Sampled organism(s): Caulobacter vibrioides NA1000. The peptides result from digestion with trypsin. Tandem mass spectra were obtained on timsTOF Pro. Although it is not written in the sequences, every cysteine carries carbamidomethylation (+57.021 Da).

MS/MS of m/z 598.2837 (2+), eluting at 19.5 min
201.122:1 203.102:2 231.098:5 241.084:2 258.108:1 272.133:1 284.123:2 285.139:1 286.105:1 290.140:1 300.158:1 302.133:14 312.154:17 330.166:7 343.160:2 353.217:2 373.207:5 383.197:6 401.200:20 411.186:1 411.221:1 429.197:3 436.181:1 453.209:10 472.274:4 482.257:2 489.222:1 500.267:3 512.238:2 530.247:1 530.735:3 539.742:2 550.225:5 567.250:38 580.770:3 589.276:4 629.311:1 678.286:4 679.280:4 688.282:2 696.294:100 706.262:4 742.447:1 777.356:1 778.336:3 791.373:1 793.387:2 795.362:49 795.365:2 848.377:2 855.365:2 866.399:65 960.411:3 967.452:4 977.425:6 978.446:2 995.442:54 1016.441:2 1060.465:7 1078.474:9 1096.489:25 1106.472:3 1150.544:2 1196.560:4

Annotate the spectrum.
b(2) 201.122 | int. TE-CO 203.102 | int. TE 231.098 | y(2)-H2O 272.133 | int. TEA-H2O 284.123 | int. EAV 300.158 | int. TEA 302.133 | b(3)-H2O 312.154 | b(3) 330.166 | int. VEN 343.160 | a(4) 373.207 | b(4) 401.200 | int. EAVE 429.197 | y(3)-NH3 436.181 | y(3) 453.209 | a(5) 472.274 | b(5)-H2O 482.257 | y(8)-H2O^2 489.222 | b(5) 500.267 | y(9)-H2O^2 539.742 | y(4)-NH3 550.225 | y(4) 567.250 | precursor-H2O^2 589.276 | b(6) 629.311 | y(5)-H2O 678.286 | y(5) 696.294 | y(6)-H2O 777.356 | y(6)-NH3 778.336 | y(6) 795.362 | y(7) 866.399 | y(8)-H2O 977.425 | y(8) 995.442 | y(9)-H2O 1078.474 | y(9) 1096.489

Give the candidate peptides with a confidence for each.
1. VTEAVENYDR: almost certain

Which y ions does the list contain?
y3, y4, y5, y6, y7, y8 and y9.